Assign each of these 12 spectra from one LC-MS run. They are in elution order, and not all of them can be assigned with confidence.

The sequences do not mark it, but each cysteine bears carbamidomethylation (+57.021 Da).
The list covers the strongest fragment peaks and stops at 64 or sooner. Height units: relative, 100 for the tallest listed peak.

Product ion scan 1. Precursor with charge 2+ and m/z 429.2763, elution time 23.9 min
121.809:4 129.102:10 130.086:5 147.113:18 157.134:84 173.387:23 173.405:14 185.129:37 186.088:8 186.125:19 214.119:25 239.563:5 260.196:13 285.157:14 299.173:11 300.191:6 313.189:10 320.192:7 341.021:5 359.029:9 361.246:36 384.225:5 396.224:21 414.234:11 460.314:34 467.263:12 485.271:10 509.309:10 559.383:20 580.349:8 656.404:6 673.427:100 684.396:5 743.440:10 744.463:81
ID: LANVVTIK
Reliability: high
Molecular formula: C39H72N10O11
Error: -0.2 ppm
Source protein: Trigger factor (tig, A0A0D8FY46)
Annotation:
129.10,y1-H2O
130.09,y1-NH3
147.11,y1
157.13,a2
185.13,b2
186.09,internal AN
186.13,internal NV-CO
214.12,internal NV
260.20,y2
285.16,internal ANV
299.17,b3
300.19,internal VVT
313.19,internal NVV
361.25,y3
384.23,internal ANVV
414.23,internal NVVT
460.31,y4
559.38,y5
580.35,b6-H2O
656.40,y6-NH3
673.43,y6
744.46,y7

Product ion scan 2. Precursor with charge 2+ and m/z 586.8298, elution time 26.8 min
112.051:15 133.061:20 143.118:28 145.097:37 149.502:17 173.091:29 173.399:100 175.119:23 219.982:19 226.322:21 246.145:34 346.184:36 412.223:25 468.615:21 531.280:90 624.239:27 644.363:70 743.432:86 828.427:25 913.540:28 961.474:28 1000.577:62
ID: TASGLVIPDTAK
Reliability: fairly high
Molecular formula: C51H89N13O18
Error: +0.2 ppm
Source protein: Co-chaperonin GroES (groS1, A0A0D8FX15)
Annotation:
145.10,a2
173.09,b2
412.22,b5-H2O
531.28,y5
644.36,y6
743.43,y7
913.54,y9
1000.58,y10

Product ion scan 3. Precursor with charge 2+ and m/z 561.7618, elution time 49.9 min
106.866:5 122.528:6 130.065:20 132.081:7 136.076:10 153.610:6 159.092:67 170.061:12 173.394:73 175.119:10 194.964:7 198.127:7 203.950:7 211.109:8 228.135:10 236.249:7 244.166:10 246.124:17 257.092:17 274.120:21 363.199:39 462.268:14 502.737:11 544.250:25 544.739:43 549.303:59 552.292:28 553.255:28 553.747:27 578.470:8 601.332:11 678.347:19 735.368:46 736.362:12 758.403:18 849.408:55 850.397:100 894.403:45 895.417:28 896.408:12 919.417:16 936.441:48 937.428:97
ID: WSNGESVTSR
Reliability: high
Molecular formula: C46H71N15O18
Error: -1.0 ppm
Source protein: Periplasmic oligopeptide-binding protein (oppA, A0A0D8FXN5)
Annotation:
159.09,imm. W
175.12,y1
246.12,a2
274.12,b2
363.20,y3
462.27,y4
549.30,y5
553.26,prec-NH3++
678.35,y6
735.37,y7
849.41,y8
919.42,y9-NH3
936.44,y9

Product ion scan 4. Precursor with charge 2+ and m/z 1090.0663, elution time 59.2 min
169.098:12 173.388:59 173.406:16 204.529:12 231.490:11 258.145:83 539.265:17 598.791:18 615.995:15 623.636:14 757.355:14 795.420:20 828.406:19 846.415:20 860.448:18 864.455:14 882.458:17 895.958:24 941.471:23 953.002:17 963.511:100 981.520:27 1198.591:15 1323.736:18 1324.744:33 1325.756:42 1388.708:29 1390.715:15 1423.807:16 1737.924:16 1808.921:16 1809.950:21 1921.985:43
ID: LAHAMTVASVPLTEGCVAIPAA
Reliability: low
Annotation:
169.10,internal PA
258.15,y3
795.42,b8
860.45,b17-H2O++
864.46,b9-H2O
882.46,b9
895.96,b18-H2O++
963.51,b10-H2O
981.52,b10
1808.92,b18
1921.99,b19

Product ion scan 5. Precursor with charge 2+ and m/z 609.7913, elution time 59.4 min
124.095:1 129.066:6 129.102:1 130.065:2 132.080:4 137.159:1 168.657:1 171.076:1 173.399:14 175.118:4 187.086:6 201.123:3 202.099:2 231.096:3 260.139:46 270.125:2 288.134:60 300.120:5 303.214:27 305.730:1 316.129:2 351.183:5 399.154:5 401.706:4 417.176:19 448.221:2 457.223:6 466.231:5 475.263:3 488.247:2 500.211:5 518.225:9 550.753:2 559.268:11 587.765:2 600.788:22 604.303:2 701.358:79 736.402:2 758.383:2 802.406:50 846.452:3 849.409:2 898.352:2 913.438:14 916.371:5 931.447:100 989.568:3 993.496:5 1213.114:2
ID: TWETPEGDKR
Reliability: high
Molecular formula: C52H79N15O19
Error: +0.3 ppm
Source protein: Single-stranded DNA-binding protein (ssb, A0A0D8FW67)
Annotation:
175.12,y1
231.10,internal ET
260.14,a2
270.13,b2-H2O
288.13,b2
303.21,y2
316.13,internal WE
351.18,y6++
399.15,internal PEGD
401.71,y7++
417.18,b3
457.22,y8-H2O++
466.23,y8++
475.26,y4
500.21,b4-H2O
518.23,b4
550.75,y9-NH3++
559.27,y9++
600.79,prec-H2O++
604.30,y5
701.36,y6
802.41,y7
898.35,b8-H2O
913.44,y8-H2O
916.37,b8
931.45,y8

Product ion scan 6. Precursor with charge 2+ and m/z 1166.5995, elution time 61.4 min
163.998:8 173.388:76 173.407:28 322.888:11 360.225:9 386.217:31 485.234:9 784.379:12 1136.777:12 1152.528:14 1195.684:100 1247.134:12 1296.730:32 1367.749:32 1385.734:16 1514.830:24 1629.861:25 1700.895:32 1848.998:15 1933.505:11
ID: GDQALFADFATPSTGIVAAIPNR
Reliability: fairly high
Molecular formula: C104H162N28O33
Error: -0.6 ppm
Source protein: Ycf48-like protein (hcf1364, A0A0D8FQT2)
Annotation:
386.22,y3
485.23,b5
1195.68,y12
1296.73,y13
1367.75,y14
1514.83,y15
1629.86,y16
1700.90,y17

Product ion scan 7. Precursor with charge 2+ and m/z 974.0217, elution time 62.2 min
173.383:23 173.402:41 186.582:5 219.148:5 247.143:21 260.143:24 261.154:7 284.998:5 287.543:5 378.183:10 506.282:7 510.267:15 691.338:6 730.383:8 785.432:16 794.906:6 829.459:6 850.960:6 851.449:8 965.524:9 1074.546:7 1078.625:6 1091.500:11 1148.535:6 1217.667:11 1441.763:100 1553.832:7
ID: VFMKPETTALVANNAVNK
Reliability: fairly high
Molecular formula: C86H143N23O26S
Error: -0.4 ppm
Source protein: Cyclic pyranopterin monophosphate synthase (moaC, A0A0D8FXC7)
Annotation:
219.15,a2
247.14,b2
260.14,internal MK
261.15,y2
378.18,b3
506.28,b4
730.38,y7
785.43,y15++
829.46,y8
850.96,y16++
965.52,prec-NH3++
1217.67,b11
1441.76,y14

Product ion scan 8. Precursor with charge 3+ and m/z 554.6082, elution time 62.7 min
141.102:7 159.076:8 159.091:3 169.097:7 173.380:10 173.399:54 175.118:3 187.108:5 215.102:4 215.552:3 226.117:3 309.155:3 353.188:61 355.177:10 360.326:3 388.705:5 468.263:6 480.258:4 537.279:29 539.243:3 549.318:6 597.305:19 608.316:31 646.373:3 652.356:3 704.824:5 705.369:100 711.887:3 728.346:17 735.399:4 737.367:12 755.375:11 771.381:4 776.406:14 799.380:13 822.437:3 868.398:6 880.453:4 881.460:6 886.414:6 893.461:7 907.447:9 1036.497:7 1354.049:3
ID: SAPAWLEMAPAGFSAR
Reliability: high
Molecular formula: C75H112N20O21S
Error: -0.2 ppm
Source protein: Small ribosomal subunit protein uS4 (rpsD, A0A0D8FYR5)
Annotation:
141.10,internal AP-CO
159.08,b2
159.09,imm. W
169.10,internal AP
175.12,y1
226.12,internal PAG
309.16,b4-H2O
353.19,y7++
355.18,internal PAW
388.71,y8++
468.26,internal PAWL
480.26,y4
537.28,y5
597.31,internal PAWLE
608.32,y6
705.37,y7
728.35,internal PAWLEM
737.37,b7-H2O
755.38,b7
776.41,y8
868.40,b8-H2O
886.41,b8
907.45,y9
1036.50,y10

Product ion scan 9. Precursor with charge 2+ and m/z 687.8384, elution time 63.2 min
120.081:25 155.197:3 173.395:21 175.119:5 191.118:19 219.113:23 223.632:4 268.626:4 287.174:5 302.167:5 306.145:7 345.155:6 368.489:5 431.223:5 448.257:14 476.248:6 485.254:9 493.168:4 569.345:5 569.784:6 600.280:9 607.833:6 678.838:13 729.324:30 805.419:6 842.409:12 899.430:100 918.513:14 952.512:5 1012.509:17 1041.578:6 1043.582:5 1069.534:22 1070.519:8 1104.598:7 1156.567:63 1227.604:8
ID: FASGLGLEDFYR
Reliability: high
Molecular formula: C64H91N15O19
Error: +0.5 ppm
Source protein: Histidinol dehydrogenase (hisD, A0A0D8FRQ7)
Annotation:
120.08,imm. F
175.12,y1
191.12,a2
219.11,b2
306.15,b3
345.16,b4-H2O
448.26,a5
476.25,b5
485.25,y3
569.78,y10-H2O++
600.28,y4
678.84,prec-H2O++
729.32,y5
842.41,y6
899.43,y7
1012.51,y8
1069.53,y9
1156.57,y10
1227.60,y11

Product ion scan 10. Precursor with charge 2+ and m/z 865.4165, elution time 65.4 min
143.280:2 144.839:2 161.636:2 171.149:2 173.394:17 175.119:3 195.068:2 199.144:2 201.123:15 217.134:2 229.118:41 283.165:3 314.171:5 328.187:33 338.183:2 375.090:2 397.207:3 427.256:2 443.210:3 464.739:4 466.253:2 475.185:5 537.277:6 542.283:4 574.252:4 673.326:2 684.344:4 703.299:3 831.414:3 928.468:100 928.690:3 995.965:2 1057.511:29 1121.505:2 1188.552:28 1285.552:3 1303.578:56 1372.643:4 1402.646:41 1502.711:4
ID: DLVVDMEPFFAQYR
Reliability: high
Molecular formula: C80H116N18O23S
Error: +0.2 ppm
Source protein: Fumarate reductase iron-sulfur subunit (sdhB, A0A0D8FTF3)
Annotation:
171.15,internal VV-CO
175.12,y1
199.14,internal VV
201.12,a2
229.12,b2
314.17,internal VVD
328.19,b3
338.18,y2
427.26,b4
464.74,y7++
475.19,internal VDME
537.28,y4
542.28,b5
673.33,b6
684.34,y5
831.41,y6
928.47,y7
1057.51,y8
1188.55,y9
1303.58,y10
1402.65,y11

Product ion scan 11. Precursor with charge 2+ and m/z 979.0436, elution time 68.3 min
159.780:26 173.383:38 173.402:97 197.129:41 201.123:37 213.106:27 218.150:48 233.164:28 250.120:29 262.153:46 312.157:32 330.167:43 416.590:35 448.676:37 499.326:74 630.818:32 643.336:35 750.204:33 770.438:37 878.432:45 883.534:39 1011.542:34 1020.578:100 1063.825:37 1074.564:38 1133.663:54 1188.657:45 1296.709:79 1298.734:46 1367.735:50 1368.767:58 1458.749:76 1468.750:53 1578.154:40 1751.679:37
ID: DLTLFAYLHLAAEPALAK
Reliability: fairly high
Molecular formula: C93H145N21O25
Error: +0.3 ppm
Source protein: Alanine dehydrogenase 1 (ald, A0A0D8FYF4)
Annotation:
201.12,a2
218.15,y2
312.16,b3-H2O
330.17,b3
499.33,y5
643.34,b6-H2O
770.44,y8
883.53,y9
1020.58,y10
1074.56,b9
1133.66,y11
1296.71,y12
1458.75,b13

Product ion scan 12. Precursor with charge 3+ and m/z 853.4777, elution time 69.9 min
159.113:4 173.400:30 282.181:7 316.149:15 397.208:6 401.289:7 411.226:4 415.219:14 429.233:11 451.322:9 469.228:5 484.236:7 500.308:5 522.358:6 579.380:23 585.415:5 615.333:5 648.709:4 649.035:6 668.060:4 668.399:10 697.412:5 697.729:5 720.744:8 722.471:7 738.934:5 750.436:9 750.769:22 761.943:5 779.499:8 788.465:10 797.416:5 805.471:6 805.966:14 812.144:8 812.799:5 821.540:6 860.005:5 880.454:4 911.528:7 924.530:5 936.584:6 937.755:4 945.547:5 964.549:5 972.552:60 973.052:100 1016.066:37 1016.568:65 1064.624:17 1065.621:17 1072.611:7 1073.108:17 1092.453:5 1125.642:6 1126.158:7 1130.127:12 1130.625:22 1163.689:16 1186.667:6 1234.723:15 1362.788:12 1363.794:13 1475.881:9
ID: VSLDLSPEELLQAVQDVHAIIIR
Reliability: high
Molecular formula: C114H192N30O36
Error: -0.1 ppm
Source protein: D-3-phosphoglycerate dehydrogenase (serA, A0A0D8FW32)
Annotation:
159.11,a2
282.18,b3-H2O
316.15,internal SLD
397.21,b4-H2O
401.29,y3
415.22,b4
429.23,internal SLDL
469.23,internal PEEL
585.42,y5
615.33,b6
722.47,y6
821.54,y7
972.55,y17++
973.05,y17++ isotope
1016.07,y18++
1016.57,y18++ isotope
1064.62,y9
1065.62,y9 isotope
1072.61,y19++
1130.13,y20++
1130.63,y20++ isotope
1163.69,y10
1186.67,y21++
1234.72,y11
1362.79,y12
1363.79,y12 isotope
1475.88,y13

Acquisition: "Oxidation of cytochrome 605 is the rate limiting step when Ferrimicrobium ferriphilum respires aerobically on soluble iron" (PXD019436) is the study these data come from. The sample analysed here came from Ferrimicrobium acidiphilum DSM 19497. Conditions of this sample: run type: fraction series; strain: DSM 19497; material: cells; fraction: basic reverse phase fraction 01. The protease here was trypsin. The fragmentation method was HCD, and the measurements were made on Orbitrap Fusion.